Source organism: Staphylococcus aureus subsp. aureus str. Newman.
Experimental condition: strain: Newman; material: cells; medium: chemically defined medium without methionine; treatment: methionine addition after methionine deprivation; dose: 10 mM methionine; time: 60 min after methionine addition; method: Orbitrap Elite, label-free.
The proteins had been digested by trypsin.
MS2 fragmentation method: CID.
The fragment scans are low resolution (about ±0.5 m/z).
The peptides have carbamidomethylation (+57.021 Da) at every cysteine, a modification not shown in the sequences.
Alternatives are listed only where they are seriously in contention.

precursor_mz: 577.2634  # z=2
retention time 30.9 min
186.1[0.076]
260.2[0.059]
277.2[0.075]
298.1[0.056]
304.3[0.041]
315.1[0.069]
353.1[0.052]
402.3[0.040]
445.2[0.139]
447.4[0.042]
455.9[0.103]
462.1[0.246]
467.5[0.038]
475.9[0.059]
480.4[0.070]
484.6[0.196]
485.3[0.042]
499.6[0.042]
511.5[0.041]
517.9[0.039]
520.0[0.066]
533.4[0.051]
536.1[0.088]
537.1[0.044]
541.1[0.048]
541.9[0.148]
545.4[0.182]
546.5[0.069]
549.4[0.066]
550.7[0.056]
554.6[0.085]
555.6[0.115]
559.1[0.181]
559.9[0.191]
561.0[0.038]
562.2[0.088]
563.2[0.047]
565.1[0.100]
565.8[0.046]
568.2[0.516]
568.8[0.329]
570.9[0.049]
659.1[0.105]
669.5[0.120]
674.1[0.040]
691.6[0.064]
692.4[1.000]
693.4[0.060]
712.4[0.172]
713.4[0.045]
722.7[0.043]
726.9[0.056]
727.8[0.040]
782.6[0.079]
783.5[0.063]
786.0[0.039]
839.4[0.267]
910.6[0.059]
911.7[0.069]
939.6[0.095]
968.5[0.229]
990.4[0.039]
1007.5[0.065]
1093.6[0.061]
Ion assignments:
y2: 260.2
y4: 480.4
y6: 692.4
y7: 839.4
y8: 968.5
y8++: 484.6
y9++: 541.9
b2: 186.1
b3: 315.1
b4: 462.1
b5: 559.1
b6: 674.1
b9: 1007.5
b3-NH3: 298.1
b4-NH3: 445.2
b9-NH3: 990.4
p-H2O++: 568.2
y6 isotope: 693.4
Peptide call: ANEM[+15.9949]PDGYLK
Posterior probability: 99%
Next best: none
Mods: oxidation on M4
Explained intensity: 50%
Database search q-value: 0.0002
Observed mass: 1152.512 Da